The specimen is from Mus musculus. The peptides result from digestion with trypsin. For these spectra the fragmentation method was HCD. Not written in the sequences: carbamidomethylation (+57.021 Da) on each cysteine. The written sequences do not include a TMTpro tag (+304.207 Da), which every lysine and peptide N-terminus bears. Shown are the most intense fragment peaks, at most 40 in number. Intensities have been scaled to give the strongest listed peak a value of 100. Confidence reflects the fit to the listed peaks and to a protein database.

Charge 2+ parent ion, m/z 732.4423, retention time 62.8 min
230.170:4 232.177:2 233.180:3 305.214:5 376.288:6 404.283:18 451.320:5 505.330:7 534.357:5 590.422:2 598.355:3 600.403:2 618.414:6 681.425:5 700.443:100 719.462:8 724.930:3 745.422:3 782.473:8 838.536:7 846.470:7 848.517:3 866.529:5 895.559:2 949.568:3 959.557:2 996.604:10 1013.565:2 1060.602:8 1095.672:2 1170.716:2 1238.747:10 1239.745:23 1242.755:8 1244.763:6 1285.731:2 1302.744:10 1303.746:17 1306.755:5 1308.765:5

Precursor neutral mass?
1462.870 Da, where the mass equals 2 times (m/z − 1.00728).

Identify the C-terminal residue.
Lysine, K.

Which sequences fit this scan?
VTITFM[Oxidation]K
Reliability: confident
Next best: n/a

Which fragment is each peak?
m/z 700.443: precursor-CH4SO++
m/z 404.283: b1
m/z 996.604: y6-CH4SO
m/z 1060.602: y6
m/z 782.473: y4-CH4SO
m/z 719.462: b4
m/z 838.536: a5
m/z 505.330: b2
m/z 846.470: y4
m/z 618.414: b3
m/z 376.288: a1
m/z 534.357: y2-CH4SO
m/z 451.320: y1
m/z 681.425: y3-CH4SO
m/z 305.214: tag ion
m/z 866.529: b5
m/z 598.355: y2
m/z 745.422: y3
m/z 949.568: b6-CH4SO
m/z 848.517: b5-H2O
m/z 959.557: y5
m/z 895.559: y5-CH4SO
m/z 600.403: b3-H2O
m/z 590.422: a3
m/z 1013.565: b6

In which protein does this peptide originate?
Serine/threonine-protein phosphatase 5 (Ppp5c, Q60676), residues 186 to 192.

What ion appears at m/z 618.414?
The ion at m/z 618.414 is b3, corresponding to the first 3 residues (VTI), charge 1+.

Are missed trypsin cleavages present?
Missed sites: 0.